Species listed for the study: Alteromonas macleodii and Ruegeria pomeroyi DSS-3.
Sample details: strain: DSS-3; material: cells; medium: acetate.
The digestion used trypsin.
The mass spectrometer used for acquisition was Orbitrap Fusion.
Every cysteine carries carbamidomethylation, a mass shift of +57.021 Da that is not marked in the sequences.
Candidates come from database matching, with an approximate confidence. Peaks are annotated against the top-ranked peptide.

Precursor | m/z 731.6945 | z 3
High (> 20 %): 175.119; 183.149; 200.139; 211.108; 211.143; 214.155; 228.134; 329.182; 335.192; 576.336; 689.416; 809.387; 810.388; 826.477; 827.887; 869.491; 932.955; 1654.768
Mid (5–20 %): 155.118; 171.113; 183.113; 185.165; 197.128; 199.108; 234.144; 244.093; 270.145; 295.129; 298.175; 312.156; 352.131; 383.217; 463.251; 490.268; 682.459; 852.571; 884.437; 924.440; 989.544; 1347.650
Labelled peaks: int TP-28 (171.113) | int PI-28 (183.149) | int TP (199.108) | a2 (200.139) | b2-17 (211.108) | int PI (211.143) | b2 (228.134) | y2 (234.144) | int NE (244.093) | int PIS (298.175) | b3-17 (312.156) | b3 (329.182) | y3 (335.192) | y4 (463.251) | y5 (576.336) | y6 (689.416) | b14(2+) (809.387) | y7 (826.477) | y14(2+) (827.887) | y15(2+) (884.437) | y16-17(2+) (924.440) | y16(2+) (932.955) | y8 (989.544) | y11 (1347.650) | y14 (1654.768)
Plausible peptides:
  NLTPISGYNEDYHILQTSK	90%
Modified residues: none
Molecular formula: C97H149N25O33
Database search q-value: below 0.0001
From protein: Gamma-glutamylisopropylamide synthetase, putative (SPO2607, Q5LQ88)
Species: Ruegeria pomeroyi
Observed mass: 2192.062 Da
Residues the ladder does not order: N1-L2, S6-Y8, N9-D11, S18-K19